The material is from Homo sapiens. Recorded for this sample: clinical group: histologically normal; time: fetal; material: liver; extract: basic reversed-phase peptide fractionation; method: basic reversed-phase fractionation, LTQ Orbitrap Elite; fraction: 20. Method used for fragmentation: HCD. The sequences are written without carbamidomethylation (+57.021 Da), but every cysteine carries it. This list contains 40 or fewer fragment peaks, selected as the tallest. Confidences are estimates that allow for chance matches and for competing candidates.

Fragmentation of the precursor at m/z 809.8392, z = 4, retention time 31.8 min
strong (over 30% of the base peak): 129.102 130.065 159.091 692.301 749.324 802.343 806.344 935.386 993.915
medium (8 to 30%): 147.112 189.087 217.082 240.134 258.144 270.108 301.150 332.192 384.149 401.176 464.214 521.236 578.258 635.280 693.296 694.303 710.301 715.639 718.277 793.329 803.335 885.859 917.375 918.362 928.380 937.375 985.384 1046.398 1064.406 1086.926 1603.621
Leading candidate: SEKEEDDNEKRQDPGDNWEEGGGGGGGMEK (prob. 0.90)
Modified residues: none
Formula: C128H194N40O57S
Monoisotopic mass: 3235.3232 Da
Explained intensity: 71%
Bond coverage: 12 of 29
Precursor neutral mass: 3235.328 Da
Ions assigned:
y1-H2O+	129.102
y1+	147.112
imm W	159.091
a2+	189.087
b2+	217.082
y2-H2O+	258.144
internal-DPG	270.108
internal-PGDN	384.149
y4+	464.214
y5+	521.236
y6+	578.258
y7+	635.280
y8+	692.301
y9+	749.324
b13++	802.343
y10+	806.344
y11-H2O+	917.375
y11-NH3+	918.362
b16-NH3++	928.380
y11+	935.386
b17++	993.915